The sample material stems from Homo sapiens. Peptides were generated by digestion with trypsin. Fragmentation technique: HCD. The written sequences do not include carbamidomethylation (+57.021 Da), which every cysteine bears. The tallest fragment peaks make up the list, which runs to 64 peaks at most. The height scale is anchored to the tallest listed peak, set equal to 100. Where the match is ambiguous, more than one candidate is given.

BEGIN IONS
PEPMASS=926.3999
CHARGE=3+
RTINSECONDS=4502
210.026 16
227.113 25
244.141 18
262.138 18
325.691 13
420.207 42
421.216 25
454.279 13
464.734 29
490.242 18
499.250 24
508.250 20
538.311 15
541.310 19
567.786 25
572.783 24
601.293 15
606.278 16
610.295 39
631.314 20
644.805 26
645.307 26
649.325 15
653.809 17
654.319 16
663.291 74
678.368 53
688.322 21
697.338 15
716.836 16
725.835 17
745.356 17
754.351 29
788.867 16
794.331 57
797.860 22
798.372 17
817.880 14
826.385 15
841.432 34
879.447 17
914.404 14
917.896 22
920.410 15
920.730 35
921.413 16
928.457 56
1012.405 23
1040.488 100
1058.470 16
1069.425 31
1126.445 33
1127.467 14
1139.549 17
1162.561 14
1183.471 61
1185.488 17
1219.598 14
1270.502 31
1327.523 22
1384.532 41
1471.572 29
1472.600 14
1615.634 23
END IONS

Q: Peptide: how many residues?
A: The peptide has 29 residues.

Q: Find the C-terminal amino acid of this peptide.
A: K (lysine).

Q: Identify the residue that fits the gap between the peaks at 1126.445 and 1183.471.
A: Here the gap is 57.026, a match for glycine (G) with its residue mass of 57.021.

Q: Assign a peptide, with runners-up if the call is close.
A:
#1 SRPLSHYSSFGSSGGSGGGSMMGGESADK | 99%

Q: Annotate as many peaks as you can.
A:
262.138	y2 +DK
420.207	y4 +SA
606.278	y6 +GE
663.291	y7 +G
794.331	y8 +M
1012.405	y10 +SM
1069.425	y11 +G
1126.445	y12 +G
1183.471	y13 +G
1270.502	y14 +S
1327.523	y15 +G
1384.532	y16 +G
1471.572	y17 +S
1615.634	y19 +GS
244.141	b2 +SR
454.279	b4 +PL
541.310	b5 +S
678.368	b6 +H
841.432	b7 +Y
421.216	b7++
928.457	b8 +S
464.734	b8++
508.250	b9++ +S
1162.561	b10 +F
1219.598	b11 +G
610.295	b11++
653.809	b12++ +S
697.338	b13++ +S
725.835	b14++ +G
754.351	b15++ +G
797.860	b16++ +S
826.385	b17++ +G
227.113	b2-NH3
499.250	b9-H2O++
572.783	b10-H2O++
601.293	b11-H2O++
644.805	b12-H2O++
645.307	b12-NH3++
688.322	b13-H2O++
716.836	b14-H2O++
745.356	b15-H2O++
788.867	b16-H2O++
917.896	b20-H2O++
920.410	prec-H2O+++
920.730	prec-NH3+++

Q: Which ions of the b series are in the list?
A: b2, b4, b5, b6, b7, b8, b9, b10, b11, b12, b13, b14, b15, b16 and b17.

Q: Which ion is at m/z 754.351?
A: The m/z 754.351 peak is b15++, meaning the first 15 residues (SRPLSHYSSFGSSGG), charge 2+.